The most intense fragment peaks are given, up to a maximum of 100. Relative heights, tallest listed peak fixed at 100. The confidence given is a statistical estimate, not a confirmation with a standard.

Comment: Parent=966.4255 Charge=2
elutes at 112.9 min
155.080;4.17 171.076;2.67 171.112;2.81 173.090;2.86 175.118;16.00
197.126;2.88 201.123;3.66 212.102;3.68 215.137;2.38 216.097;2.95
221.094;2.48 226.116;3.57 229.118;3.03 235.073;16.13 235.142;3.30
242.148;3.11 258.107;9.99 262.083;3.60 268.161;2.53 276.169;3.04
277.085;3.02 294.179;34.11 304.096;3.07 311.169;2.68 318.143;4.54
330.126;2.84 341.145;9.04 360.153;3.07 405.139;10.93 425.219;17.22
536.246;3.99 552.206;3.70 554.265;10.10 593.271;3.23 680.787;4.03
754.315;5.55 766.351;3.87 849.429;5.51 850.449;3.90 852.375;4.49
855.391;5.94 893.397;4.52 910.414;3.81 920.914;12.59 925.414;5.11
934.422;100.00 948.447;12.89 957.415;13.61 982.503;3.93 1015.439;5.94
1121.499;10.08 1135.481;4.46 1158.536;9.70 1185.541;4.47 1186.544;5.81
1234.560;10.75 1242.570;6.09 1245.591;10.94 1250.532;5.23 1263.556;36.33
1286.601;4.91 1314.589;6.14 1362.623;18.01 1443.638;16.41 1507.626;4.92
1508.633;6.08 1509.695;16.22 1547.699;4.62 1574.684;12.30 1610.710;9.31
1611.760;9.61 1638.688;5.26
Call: no confident match
Precursor neutral mass: 1930.836 Da

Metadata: The proteins had been digested by trypsin. Run on Q Exactive.